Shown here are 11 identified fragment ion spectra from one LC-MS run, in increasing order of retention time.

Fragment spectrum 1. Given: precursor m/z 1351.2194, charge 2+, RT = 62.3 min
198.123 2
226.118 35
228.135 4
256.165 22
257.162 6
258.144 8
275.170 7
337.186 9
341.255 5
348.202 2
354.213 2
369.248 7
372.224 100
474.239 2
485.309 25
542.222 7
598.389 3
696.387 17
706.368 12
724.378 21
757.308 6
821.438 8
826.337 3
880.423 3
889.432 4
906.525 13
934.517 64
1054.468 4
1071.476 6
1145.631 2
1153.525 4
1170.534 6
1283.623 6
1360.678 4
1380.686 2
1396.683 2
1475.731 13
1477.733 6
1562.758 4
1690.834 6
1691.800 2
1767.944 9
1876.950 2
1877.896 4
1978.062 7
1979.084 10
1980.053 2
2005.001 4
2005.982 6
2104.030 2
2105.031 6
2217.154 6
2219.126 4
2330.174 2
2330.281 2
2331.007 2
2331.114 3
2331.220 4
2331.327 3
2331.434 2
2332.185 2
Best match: AIAIMSHPIPNTNDSQSVQVILPQK
Probability correct: 0.99
Runners-up: none
Peak assignments:
198.123 2 int PQ-CO
226.118 35 int PQ
228.135 4 int VQ
256.165 22 b3
257.162 6 y2-H2O
258.144 8 y2-NH3
275.170 7 y2
337.186 9 ?
341.255 5 a4
348.202 2 int HPI
354.213 2 y3-H2O
369.248 7 b4
372.224 100 y3
474.239 2 ?
485.309 25 y4
542.222 7 int PNTND
598.389 3 y5
696.387 17 a7
706.368 12 b7-H2O
724.378 21 b7
757.308 6 ?
821.438 8 b8
826.337 3 ?
880.423 3 b17-H2O^2+
889.432 4 b17^2+
906.525 13 a9
934.517 64 b9
1054.468 4 ?
1071.476 6 ?
1145.631 2 b11
1153.525 4 ?
1170.534 6 ?
1283.623 6 ?
1360.678 4 b13
1380.686 2 ?
1396.683 2 ?
1475.731 13 b14
1477.733 6 ?
1562.758 4 b15
1690.834 6 b16
1691.800 2 ?
1767.944 9 y16
1876.950 2 b18
1877.896 4 ?
1978.062 7 y18
1979.084 10 ?
1980.053 2 ?
2005.001 4 b19
2005.982 6 ?
2104.030 2 b20
2105.031 6 ?
2217.154 6 b21
2219.126 4 ?
2330.174 2 b22
2330.281 2 ?
2331.007 2 ?
2331.114 3 ?
2331.220 4 ?
2331.327 3 ?
2331.434 2 ?
2332.185 2 ?

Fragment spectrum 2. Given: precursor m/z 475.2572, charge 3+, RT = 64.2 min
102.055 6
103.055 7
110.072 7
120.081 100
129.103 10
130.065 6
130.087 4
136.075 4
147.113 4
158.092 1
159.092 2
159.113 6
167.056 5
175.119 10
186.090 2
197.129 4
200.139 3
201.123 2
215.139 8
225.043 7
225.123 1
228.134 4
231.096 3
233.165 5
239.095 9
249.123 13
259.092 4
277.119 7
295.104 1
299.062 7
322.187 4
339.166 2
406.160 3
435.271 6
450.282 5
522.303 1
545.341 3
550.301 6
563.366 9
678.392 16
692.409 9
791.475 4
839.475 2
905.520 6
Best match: FEELNIDLFRK
Probability correct: 0.99
Runners-up: none
Peak assignments:
102.055 6 imm E
103.055 7 ?
110.072 7 ?
120.081 100 imm F
129.103 10 y1-H2O
130.065 6 ?
130.087 4 y1-NH3
136.075 4 ?
147.113 4 y1
158.092 1 ?
159.092 2 ?
159.113 6 ?
167.056 5 ?
175.119 10 ?
186.090 2 ?
197.129 4 ?
200.139 3 int LN-CO
201.123 2 ?
215.139 8 ?
225.043 7 ?
225.123 1 ?
228.134 4 int LN
231.096 3 int EE-CO
233.165 5 ?
239.095 9 ?
249.123 13 a2
259.092 4 int EE
277.119 7 b2
295.104 1 ?
299.062 7 ?
322.187 4 ?
339.166 2 ?
406.160 3 b3
435.271 6 ?
450.282 5 y3
522.303 1 ?
545.341 3 ?
550.301 6 ?
563.366 9 y4
678.392 16 y5
692.409 9 ?
791.475 4 y6
839.475 2 ?
905.520 6 y7

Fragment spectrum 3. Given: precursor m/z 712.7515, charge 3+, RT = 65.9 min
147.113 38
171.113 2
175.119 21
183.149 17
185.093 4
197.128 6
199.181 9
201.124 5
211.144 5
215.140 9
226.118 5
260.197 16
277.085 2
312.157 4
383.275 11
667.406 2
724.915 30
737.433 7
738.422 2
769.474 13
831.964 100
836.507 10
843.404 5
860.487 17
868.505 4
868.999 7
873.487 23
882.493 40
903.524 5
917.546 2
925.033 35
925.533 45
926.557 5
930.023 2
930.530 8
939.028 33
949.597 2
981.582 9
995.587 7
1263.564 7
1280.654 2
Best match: ILRPEGAVIIRDDVDTLIK
Probability correct: 0.99
Runners-up: none
Peak assignments:
147.113 38 y1
171.113 2 int AV
175.119 21 ?
183.149 17 ?
185.093 4 ?
197.128 6 int TL-H2O
199.181 9 a2
201.124 5 ?
211.144 5 ?
215.140 9 int TL
226.118 5 ?
260.197 16 y2
277.085 2 ?
312.157 4 ?
383.275 11 b3
667.406 2 b12^2+
724.915 30 b13^2+
737.433 7 b7
738.422 2 ?
769.474 13 ?
831.964 100 b15^2+
836.507 10 b8
843.404 5 ?
860.487 17 ?
868.505 4 ?
868.999 7 ?
873.487 23 b16-H2O^2+
882.493 40 b16^2+
903.524 5 ?
917.546 2 ?
925.033 35 ?
925.533 45 ?
926.557 5 ?
930.023 2 b17-H2O^2+
930.530 8 b17-NH3^2+
939.028 33 b17^2+
949.597 2 b9
981.582 9 ?
995.587 7 b18^2+
1263.564 7 ?
1280.654 2 ?

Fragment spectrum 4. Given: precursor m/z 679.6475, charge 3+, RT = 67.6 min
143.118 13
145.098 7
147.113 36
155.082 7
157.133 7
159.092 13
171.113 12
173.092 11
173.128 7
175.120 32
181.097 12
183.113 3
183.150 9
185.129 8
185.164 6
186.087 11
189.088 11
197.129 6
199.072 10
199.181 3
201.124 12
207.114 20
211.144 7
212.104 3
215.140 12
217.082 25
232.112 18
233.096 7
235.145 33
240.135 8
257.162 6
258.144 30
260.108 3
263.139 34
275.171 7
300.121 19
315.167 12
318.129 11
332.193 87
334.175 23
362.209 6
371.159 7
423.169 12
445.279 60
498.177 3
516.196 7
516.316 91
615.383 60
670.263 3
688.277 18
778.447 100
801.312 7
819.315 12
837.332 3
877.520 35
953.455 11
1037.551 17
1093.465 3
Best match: ATSESETMYC(cam)VYVAIGQK
Probability correct: 0.99
Runners-up: none
Peak assignments:
143.118 13 int VA-CO
145.098 7 a2
147.113 36 y1
155.082 7 b2-H2O
157.133 7 int AI-CO
159.092 13 ?
171.113 12 int VA
173.092 11 b2
173.128 7 ?
175.120 32 ?
181.097 12 ?
183.113 3 ?
183.150 9 ?
185.129 8 int AI
185.164 6 ?
186.087 11 int GQ
189.088 11 int TS
197.129 6 ?
199.072 10 int SE-H2O
199.181 3 ?
201.124 12 ?
207.114 20 ?
211.144 7 ?
212.104 3 ?
215.140 12 ?
217.082 25 int SE
232.112 18 int C(cam)V-CO
233.096 7 int TM
235.145 33 int VY-CO
240.135 8 ?
257.162 6 y2-H2O
258.144 30 y2-NH3
260.108 3 int C(cam)V
263.139 34 int VY
275.171 7 y2
300.121 19 int TSE-H2O
315.167 12 y3-NH3
318.129 11 int TSE
332.193 87 y3
334.175 23 int YVA
362.209 6 int VYV
371.159 7 b4-H2O
423.169 12 int YC(cam)V
445.279 60 y4
498.177 3 ?
516.196 7 ?
516.316 91 y5
615.383 60 y6
670.263 3 ?
688.277 18 b7-H2O
778.447 100 y7
801.312 7 ?
819.315 12 b8-H2O
837.332 3 b8
877.520 35 y8
953.455 11 ?
1037.551 17 y9
1093.465 3 ?

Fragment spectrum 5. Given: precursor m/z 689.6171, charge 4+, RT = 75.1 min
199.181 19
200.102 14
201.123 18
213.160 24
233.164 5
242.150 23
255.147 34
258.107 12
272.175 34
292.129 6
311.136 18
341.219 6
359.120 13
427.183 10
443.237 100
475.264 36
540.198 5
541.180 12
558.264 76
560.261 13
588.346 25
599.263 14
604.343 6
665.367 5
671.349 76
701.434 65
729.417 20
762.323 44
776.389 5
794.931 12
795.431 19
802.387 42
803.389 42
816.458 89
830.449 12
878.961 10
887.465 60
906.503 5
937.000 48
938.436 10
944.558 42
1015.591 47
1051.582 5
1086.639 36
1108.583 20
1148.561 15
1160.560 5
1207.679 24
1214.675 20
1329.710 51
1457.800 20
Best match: VLQAQDDIVNAMKDQAAKDLLNVSR
Probability correct: 0.99
Runners-up: none
Peak assignments:
199.181 19 ?
200.102 14 int QA
201.123 18 ?
213.160 24 b2
233.164 5 ?
242.150 23 int LQ
255.147 34 ?
258.107 12 ?
272.175 34 ?
292.129 6 ?
311.136 18 ?
341.219 6 b3
359.120 13 int QDD
427.183 10 ?
443.237 100 ?
475.264 36 y4
540.198 5 ?
541.180 12 ?
558.264 76 ?
560.261 13 ?
588.346 25 y5
599.263 14 ?
604.343 6 ?
665.367 5 y12^2+
671.349 76 ?
701.434 65 y6
729.417 20 y13^2+
762.323 44 ?
776.389 5 ?
794.931 12 y14^2+
795.431 19 y14^2+ M+1
802.387 42 ?
803.389 42 ?
816.458 89 y7
830.449 12 y15^2+
878.961 10 y16-NH3^2+
887.465 60 y16^2+
906.503 5 ?
937.000 48 y17^2+
938.436 10 ?
944.558 42 y8
1015.591 47 y9
1051.582 5 ?
1086.639 36 y10
1108.583 20 y20^2+
1148.561 15 ?
1160.560 5 ?
1207.679 24 ?
1214.675 20 y11
1329.710 51 y12
1457.800 20 y13

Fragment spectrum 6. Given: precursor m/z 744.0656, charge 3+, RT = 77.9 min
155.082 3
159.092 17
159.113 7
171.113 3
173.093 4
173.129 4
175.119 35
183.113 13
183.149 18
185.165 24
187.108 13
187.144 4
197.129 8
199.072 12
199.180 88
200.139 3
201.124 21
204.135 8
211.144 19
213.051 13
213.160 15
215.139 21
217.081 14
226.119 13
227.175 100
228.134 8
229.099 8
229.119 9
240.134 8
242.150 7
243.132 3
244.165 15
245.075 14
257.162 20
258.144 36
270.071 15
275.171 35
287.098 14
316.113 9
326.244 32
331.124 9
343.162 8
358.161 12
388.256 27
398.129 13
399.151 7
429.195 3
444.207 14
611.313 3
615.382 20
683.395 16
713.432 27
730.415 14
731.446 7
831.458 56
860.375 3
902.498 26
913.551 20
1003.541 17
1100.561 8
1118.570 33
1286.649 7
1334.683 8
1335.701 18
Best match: ILVLDEATASVDTATDNLIQK
Probability correct: 0.99
Runners-up: none
Peak assignments:
155.082 3 int AT-H2O
159.092 17 ?
159.113 7 int SV-CO
171.113 3 ?
173.093 4 int AT
173.129 4 ?
175.119 35 ?
183.113 13 ?
183.149 18 ?
185.165 24 int LV-CO
187.108 13 int SV
187.144 4 ?
197.129 8 ?
199.072 12 int DT-H2O
199.180 88 a2
200.139 3 int NL-CO
201.124 21 int LD-CO
204.135 8 ?
211.144 19 ?
213.051 13 ?
213.160 15 int LV
215.139 21 ?
217.081 14 int DT
226.119 13 ?
227.175 100 b2
228.134 8 int NL
229.099 8 ?
229.119 9 int LD
240.134 8 ?
242.150 7 int IQ
243.132 3 ?
244.165 15 ?
245.075 14 int DE
257.162 20 y2-H2O
258.144 36 y2-NH3
270.071 15 ?
275.171 35 y2
287.098 14 ?
316.113 9 int DEA
326.244 32 b3
331.124 9 int TDN
343.162 8 int DNL
358.161 12 int LDE
388.256 27 y3
398.129 13 ?
399.151 7 ?
429.195 3 int LDEA
444.207 14 int TDNL
611.313 3 ?
615.382 20 y5
683.395 16 b6
713.432 27 ?
730.415 14 y6
731.446 7 ?
831.458 56 y7
860.375 3 ?
902.498 26 y8
913.551 20 ?
1003.541 17 y9
1100.561 8 y10-H2O
1118.570 33 y10
1286.649 7 y12-H2O
1334.683 8 ?
1335.701 18 ?

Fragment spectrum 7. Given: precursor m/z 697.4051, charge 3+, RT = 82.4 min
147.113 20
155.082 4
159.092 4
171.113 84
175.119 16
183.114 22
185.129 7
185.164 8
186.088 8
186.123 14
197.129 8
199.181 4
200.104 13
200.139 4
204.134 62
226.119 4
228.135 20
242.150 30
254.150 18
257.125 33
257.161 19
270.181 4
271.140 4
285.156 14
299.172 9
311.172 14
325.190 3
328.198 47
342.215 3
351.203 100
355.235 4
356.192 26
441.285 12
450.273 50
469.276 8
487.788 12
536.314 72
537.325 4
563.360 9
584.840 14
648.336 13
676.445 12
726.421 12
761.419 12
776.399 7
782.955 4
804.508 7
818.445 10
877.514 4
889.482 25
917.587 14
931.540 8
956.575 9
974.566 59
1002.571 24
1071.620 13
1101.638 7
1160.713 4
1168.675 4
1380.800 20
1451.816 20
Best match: AVAGAGVLAGYDKLQLIVFGK
Probability correct: 0.99
Runners-up: none
Peak assignments:
147.113 20 y1
155.082 4 ?
159.092 4 ?
171.113 84 b2
175.119 16 ?
183.114 22 ?
185.129 7 int LA
185.164 8 ?
186.088 8 int GAG
186.123 14 y2-H2O
197.129 8 ?
199.181 4 ?
200.104 13 int AGA
200.139 4 ?
204.134 62 y2
226.119 4 ?
228.135 20 int VAG
242.150 30 b3
254.150 18 ?
257.125 33 int AGAG
257.161 19 ?
270.181 4 int GVL
271.140 4 ?
285.156 14 int GAGV
299.172 9 b4
311.172 14 ?
325.190 3 ?
328.198 47 ?
342.215 3 ?
351.203 100 y3
355.235 4 int LQL
356.192 26 ?
441.285 12 ?
450.273 50 y4
469.276 8 ?
487.788 12 ?
536.314 72 ?
537.325 4 ?
563.360 9 y5
584.840 14 ?
648.336 13 ?
676.445 12 y6
726.421 12 y13^2+
761.419 12 ?
776.399 7 ?
782.955 4 y14^2+
804.508 7 y7
818.445 10 ?
877.514 4 ?
889.482 25 ?
917.587 14 y8
931.540 8 ?
956.575 9 ?
974.566 59 ?
1002.571 24 ?
1071.620 13 ?
1101.638 7 ?
1160.713 4 y10
1168.675 4 ?
1380.800 20 y12
1451.816 20 y13
Probably mixed in: LIPPPSFEILLR/2 at m/z 697.92, with 175.119 = y1, 877.514 = y7, 974.566 = y8, 1071.620 = y9, 1168.675 = y10

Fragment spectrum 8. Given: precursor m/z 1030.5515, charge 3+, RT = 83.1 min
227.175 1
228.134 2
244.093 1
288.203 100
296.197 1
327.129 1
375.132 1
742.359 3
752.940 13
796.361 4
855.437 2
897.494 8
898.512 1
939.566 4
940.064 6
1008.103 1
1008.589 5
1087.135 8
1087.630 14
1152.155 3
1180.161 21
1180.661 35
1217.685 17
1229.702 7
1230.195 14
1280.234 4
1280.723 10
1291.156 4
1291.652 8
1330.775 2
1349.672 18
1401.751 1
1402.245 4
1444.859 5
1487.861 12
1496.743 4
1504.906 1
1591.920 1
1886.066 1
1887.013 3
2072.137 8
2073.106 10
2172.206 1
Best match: GVMDQTVGEGTHFLIPILQRPHIFDIR
Probability correct: 0.90
Runners-up: none
Peak assignments:
227.175 1 int LI
228.134 2 ?
244.093 1 int DQ
288.203 100 y2
296.197 1 ?
327.129 1 ?
375.132 1 ?
742.359 3 ?
752.940 13 y12^2+
796.361 4 ?
855.437 2 ?
897.494 8 y7
898.512 1 ?
939.566 4 y15^2+
940.064 6 y15^2+ M+1
1008.103 1 y16^2+
1008.589 5 ?
1087.135 8 y18^2+
1087.630 14 y18^2+ M+1
1152.155 3 ?
1180.161 21 y20^2+
1180.661 35 y20^2+ M+1
1217.685 17 ?
1229.702 7 y21^2+
1230.195 14 y21^2+ M+1
1280.234 4 y22^2+
1280.723 10 ?
1291.156 4 ?
1291.652 8 ?
1330.775 2 ?
1349.672 18 ?
1401.751 1 b25^2+
1402.245 4 ?
1444.859 5 ?
1487.861 12 y12-NH3
1496.743 4 ?
1504.906 1 y12
1591.920 1 ?
1886.066 1 ?
1887.013 3 ?
2072.137 8 ?
2073.106 10 ?
2172.206 1 ?

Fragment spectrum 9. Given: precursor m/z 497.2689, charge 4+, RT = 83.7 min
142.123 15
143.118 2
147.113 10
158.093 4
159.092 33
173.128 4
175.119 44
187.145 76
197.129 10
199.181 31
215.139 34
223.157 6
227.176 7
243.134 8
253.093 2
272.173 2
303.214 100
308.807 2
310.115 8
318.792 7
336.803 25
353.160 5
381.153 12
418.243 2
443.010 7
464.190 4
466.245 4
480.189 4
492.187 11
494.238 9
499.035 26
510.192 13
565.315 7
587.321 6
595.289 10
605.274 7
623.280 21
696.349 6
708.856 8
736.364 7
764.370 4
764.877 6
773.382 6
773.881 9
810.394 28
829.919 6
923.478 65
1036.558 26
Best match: ITLLEAGDHILNMFDKR
Probability correct: 0.99
Runners-up: none
Peak assignments:
142.123 15 ?
143.118 2 ?
147.113 10 ?
158.093 4 y1-NH3
159.092 33 ?
173.128 4 ?
175.119 44 y1
187.145 76 a2
197.129 10 b2-H2O
199.181 31 int LL-CO
215.139 34 b2
223.157 6 ?
227.176 7 int LL
243.134 8 int LE
253.093 2 int DH
272.173 2 ?
303.214 100 y2
308.807 2 ?
310.115 8 int GDH
318.792 7 ?
336.803 25 ?
353.160 5 ?
381.153 12 int AGDH
418.243 2 y3
443.010 7 ?
464.190 4 ?
466.245 4 ?
480.189 4 ?
492.187 11 ?
494.238 9 ?
499.035 26 ?
510.192 13 ?
565.315 7 y4
587.321 6 y9^2+
595.289 10 ?
605.274 7 ?
623.280 21 ?
696.349 6 y5
708.856 8 y12^2+
736.364 7 ?
764.370 4 y13-H2O^2+
764.877 6 y13-NH3^2+
773.382 6 y13^2+
773.881 9 y13^2+ M+1
810.394 28 y6
829.919 6 y14^2+
923.478 65 y7
1036.558 26 y8

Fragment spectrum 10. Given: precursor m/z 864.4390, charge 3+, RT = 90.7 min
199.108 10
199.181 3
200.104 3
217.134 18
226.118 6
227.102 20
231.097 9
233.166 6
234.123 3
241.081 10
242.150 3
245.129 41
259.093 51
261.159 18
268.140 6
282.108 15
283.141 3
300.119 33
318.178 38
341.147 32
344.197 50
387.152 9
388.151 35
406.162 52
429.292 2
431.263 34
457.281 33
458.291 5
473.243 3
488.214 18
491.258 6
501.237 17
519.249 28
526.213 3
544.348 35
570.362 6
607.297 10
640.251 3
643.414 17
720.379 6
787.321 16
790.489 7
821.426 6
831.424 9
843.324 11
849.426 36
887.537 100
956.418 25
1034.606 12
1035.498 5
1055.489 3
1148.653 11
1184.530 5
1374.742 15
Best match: EEFLIQASPSDPENFPFVLIGNK
Probability correct: 0.99
Runners-up: none
Peak assignments:
199.108 10 int PE-CO
199.181 3 ?
200.104 3 int QA
217.134 18 int FP-CO
226.118 6 ?
227.102 20 int PE
231.097 9 a2
233.166 6 ?
234.123 3 ?
241.081 10 b2-H2O
242.150 3 int IQ
245.129 41 int FP
259.093 51 b2
261.159 18 y2
268.140 6 ?
282.108 15 int PSD-H2O
283.141 3 ?
300.119 33 int PSD
318.178 38 y3
341.147 32 int PEN
344.197 50 int PFV
387.152 9 int SPSD
388.151 35 b3-H2O
406.162 52 b3
429.292 2 ?
431.263 34 y4
457.281 33 int PFVL
458.291 5 ?
473.243 3 ?
488.214 18 int PENF
491.258 6 ?
501.237 17 b4-H2O
519.249 28 b4
526.213 3 int PSDPE
544.348 35 y5
570.362 6 ?
607.297 10 ?
640.251 3 ?
643.414 17 y6
720.379 6 ?
787.321 16 ?
790.489 7 y7
821.426 6 y22^3+
831.424 9 b7
843.324 11 ?
849.426 36 ?
887.537 100 y8
956.418 25 ?
1034.606 12 y9
1035.498 5 ?
1055.489 3 ?
1148.653 11 y10
1184.530 5 ?
1374.742 15 y12

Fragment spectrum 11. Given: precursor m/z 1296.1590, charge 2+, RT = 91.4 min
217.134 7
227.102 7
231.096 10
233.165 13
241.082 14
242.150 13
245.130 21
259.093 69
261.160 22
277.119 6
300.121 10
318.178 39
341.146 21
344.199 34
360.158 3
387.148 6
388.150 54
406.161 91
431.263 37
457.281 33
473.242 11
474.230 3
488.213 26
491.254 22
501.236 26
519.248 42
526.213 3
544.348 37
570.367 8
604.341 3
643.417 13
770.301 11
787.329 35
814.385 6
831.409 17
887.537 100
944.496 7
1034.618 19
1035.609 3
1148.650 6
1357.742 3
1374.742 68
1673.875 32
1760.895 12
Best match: EEFLIQASPSDPENFPFVLIGNK
Probability correct: 0.99
Runners-up: none
Peak assignments:
217.134 7 int FP-CO
227.102 7 int PE
231.096 10 a2
233.165 13 ?
241.082 14 b2-H2O
242.150 13 int IQ
245.130 21 int FP
259.093 69 b2
261.160 22 y2
277.119 6 int EF
300.121 10 int PSD
318.178 39 y3
341.146 21 int PEN
344.199 34 int PFV
360.158 3 ?
387.148 6 ?
388.150 54 b3-H2O
406.161 91 b3
431.263 37 y4
457.281 33 int PFVL
473.242 11 ?
474.230 3 ?
488.213 26 int PENF
491.254 22 a4
501.236 26 b4-H2O
519.248 42 b4
526.213 3 int PSDPE
544.348 37 y5
570.367 8 int PFVLI
604.341 3 ?
643.417 13 y6
770.301 11 ?
787.329 35 ?
814.385 6 ?
831.409 17 ?
887.537 100 y8
944.496 7 ?
1034.618 19 y9
1035.609 3 ?
1148.650 6 y10
1357.742 3 ?
1374.742 68 y12
1673.875 32 y15
1760.895 12 y16

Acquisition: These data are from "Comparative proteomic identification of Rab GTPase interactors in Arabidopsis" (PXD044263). The sample was obtained from Arabidopsis thaliana. Liquid-grown seedling roots treated with NAA; DTSSP crosslinking, microsome solubilisation in CHAPS, anti-GFP magnetic bead co-IP; short SDS-PAGE, in-gel trypsin digestion; C18 nanoLC 60 min gradient, Q Exactive HF, top-12 HCD. Experimental condition: strain: Col-0; material: roots; treatment: naphthyl acetic acid; dose: 5 µM; time: 3 days after treatment (17 days growth); medium: 0.3x Murashige and Skoog, 1% sucrose, liquid; extract: anti-GFP co-immunoprecipitation of crosslinked microsomes. Protease: trypsin.